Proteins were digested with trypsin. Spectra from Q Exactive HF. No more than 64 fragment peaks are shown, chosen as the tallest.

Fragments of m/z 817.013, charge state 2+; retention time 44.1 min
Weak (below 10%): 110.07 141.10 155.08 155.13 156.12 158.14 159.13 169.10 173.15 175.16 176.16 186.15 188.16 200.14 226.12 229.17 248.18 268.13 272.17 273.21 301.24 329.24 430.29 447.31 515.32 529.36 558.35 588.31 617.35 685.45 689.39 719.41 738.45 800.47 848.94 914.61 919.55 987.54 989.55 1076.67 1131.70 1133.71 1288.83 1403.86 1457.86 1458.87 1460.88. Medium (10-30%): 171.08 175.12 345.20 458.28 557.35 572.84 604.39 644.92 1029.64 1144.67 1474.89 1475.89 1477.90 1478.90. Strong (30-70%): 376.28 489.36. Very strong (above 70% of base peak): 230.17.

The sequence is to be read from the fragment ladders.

In neutral form, the 2+ precursor at m/z 817.013 has a mass of 1632.011 Da.

The y series goes from the C-terminus, and its starting value is water plus a proton (19.018):
y1 376.28: +357.26 = K(+229.16)
y2 489.36: +113.08 = L/I
y3 604.39: +115.03 = D
y4 719.41: +115.02 = D
y5 1076.67: +357.26 = K(+229.16)
y7 1288.83: +212.16 = tentatively L/I + V, order unknown
From the last y ion to the whole peptide (MH+): 344.19 = D with the terminal +229.16

b ions: N-terminus first, starting mass one proton (1.007):
b1 345.20: +344.19 = D with the terminal +229.16
b2 458.28: +113.08 = L/I
b3 557.35: +99.07 = V
b4 914.61: +357.26 = K(+229.16)
b5 1029.64: +115.03 = D
b6 1144.67: +115.03 = D
MH+ less water exceeds the last b ion by 470.34, corresponding to tentatively K(+229.16) + L/I, order unknown

Assigned peptide (tmt)-DLVK(tmt)DDIK(tmt), theoretical mass 1632.007 Da. Telling L from I takes more than these masses.

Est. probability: 0.99
Marked peaks:
| m/z | ion |
|---|---|
| 376.28 | y1+ |
| 489.36 | y2+ |
| 604.39 | y3+ |
| 719.41 | y4+ |
| 1076.67 | y5+ |
| 1288.83 | y7+ |
| 644.92 | y7++ |
| 345.20 | b1+ |
| 458.28 | b2+ |
| 557.35 | b3+ |
| 914.61 | b4+ |
| 1029.64 | b5+ |
| 515.32 | b5++ |
| 1144.67 | b6+ |
| 572.84 | b6++ |
| 430.29 | a2+ |
| 529.36 | a3+ |
| 685.45 | LVK(tmt)D internal |
| 230.17 | tag ion |